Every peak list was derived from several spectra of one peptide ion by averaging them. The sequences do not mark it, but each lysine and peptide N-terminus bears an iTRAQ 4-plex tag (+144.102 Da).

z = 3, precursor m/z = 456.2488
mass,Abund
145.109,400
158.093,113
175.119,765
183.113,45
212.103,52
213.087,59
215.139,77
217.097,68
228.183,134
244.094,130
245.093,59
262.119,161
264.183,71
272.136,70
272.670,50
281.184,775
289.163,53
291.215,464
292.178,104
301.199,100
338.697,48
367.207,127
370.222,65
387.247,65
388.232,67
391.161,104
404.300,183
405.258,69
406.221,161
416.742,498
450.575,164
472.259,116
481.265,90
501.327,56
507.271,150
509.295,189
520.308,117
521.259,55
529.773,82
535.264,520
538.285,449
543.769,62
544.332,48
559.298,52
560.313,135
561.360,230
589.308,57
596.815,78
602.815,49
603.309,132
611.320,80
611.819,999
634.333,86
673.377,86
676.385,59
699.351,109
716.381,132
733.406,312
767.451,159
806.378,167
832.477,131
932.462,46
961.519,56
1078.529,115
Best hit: FNEVGDKNR (prob. 99%)
Chemical formula: C53[13C]6H95N17[15N]2O18; Monoisotopic mass: 1365.7244 Da; Order not fixed by the main ion series: none
Peak annotations: 175.119 y1; 289.163 y2; 561.360 y3; 281.184 y3(2+); 676.385 y4; 338.697 y4(2+); 733.406 y5; 367.207 y5(2+); 832.477 y6; 416.742 y6(2+); 961.519 y7; 481.265 y7(2+); 538.285 y8(2+); 292.178 b1; 406.221 b2; 535.264 b3; 634.333 b4; 806.378 b6; 596.815 b8(2+); 158.093 y1-NH3; 272.136 y2-NH3; 544.332 y3-NH3; 272.670 y3-NH3(2+); 716.381 y5-NH3; 472.259 y7-H2O(2+); 529.773 y8-NH3(2+); 264.183 a1; 507.271 a3; 450.575 parent-NH3(3+); 244.094 int. NE; 387.247 int. KN; 388.232 int. DK; 559.298 int. GDKN; 145.109 tag ion

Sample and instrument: The sample was taken from Plasmodium falciparum. Frag. method: HCD.